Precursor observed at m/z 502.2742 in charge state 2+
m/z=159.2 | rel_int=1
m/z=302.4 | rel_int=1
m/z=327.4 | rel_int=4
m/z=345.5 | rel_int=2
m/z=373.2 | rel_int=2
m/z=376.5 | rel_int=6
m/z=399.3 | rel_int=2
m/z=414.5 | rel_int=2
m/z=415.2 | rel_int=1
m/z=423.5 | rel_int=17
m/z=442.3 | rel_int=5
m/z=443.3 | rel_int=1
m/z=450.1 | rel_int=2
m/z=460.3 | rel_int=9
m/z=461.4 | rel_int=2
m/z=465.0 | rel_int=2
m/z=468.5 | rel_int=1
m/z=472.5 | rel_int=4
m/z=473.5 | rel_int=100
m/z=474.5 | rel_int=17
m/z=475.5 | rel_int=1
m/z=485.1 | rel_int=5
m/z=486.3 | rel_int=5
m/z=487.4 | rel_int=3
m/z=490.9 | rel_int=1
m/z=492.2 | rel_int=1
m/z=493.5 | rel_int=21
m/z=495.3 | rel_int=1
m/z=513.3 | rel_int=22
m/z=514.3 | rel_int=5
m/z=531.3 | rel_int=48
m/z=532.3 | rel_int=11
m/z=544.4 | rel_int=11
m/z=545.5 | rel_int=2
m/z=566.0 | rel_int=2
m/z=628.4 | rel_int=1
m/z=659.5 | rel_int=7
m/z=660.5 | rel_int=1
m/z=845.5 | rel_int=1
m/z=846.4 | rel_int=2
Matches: {"ASWDAPK(tmt)": "very strong, 98%"}
Modified residues: a TMT 6/10/11-plex tag on K7
Formula: C43[13C]4H71N10[15N]O13
Calculated monoisotopic mass: 1002.5337 Da
Error: +0.1 ppm
Backbone bonds with an ion: 5 of 6
Measured neutral mass: 1002.534 Da
Order taken from the database: A1-S2
Identified fragments: 327.4: b3-H2O, 345.5: b3, 376.5: y1, 414.5: y5-H2O 2+, 423.5: y5 2+, 442.3: b4-H2O, 443.3: b4-H2O isotope, 460.3: b4, 461.4: b4 isotope, 473.5: y2, 474.5: y2 isotope, 493.5: prec-H2O 2+, 513.3: b5-H2O, 531.3: b5, 532.3: b5 isotope, 544.4: y3, 545.5: y3 isotope, 628.4: b6, 659.5: y4, 660.5: y4 isotope

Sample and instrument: Sample source (organism): Mus musculus. Conditions of this sample: strain: C2C12; material: myoblast cells; treatment: APEX-galectin-1 proximity labeling; extract: streptavidin enrichment of biotinylated proteins. The enzyme used for digestion was trypsin. Mass spectrometer Orbitrap Fusion, fragmentation CID. Expect fragment mass errors of up to 0.5 m/z.